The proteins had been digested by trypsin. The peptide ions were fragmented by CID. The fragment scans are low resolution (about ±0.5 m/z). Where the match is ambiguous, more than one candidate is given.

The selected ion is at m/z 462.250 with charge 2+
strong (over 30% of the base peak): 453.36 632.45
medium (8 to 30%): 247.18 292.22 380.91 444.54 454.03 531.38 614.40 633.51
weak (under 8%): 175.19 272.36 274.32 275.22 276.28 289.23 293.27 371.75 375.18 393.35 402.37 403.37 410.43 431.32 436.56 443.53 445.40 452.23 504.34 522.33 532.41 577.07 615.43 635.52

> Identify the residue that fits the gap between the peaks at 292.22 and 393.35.
A difference of 101.13 is observed; it matches threonine (T), residue mass 101.05.

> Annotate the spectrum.
- 402.37: y3
- 531.38: y4
- 632.45: y5
- 380.91: y6^2
- 292.22: b2
- 393.35: b3
- 614.40: y5-H2O
- 275.22: b2-NH3
- 453.36: precursor-H2O^2
- 403.37: y3 iso1
- 532.41: y4 iso1
- 633.51: y5 iso1

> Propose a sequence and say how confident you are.
YKTEINR
Posterior probability: 99%
Other possibilities: none in contention

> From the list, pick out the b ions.
b2 and b3.

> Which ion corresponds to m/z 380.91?
The peak at m/z 380.91 is the ion y6^2, which here means the last 6 residues (KTEINR), charge 2+.

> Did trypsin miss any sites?
The count is 1, after K2.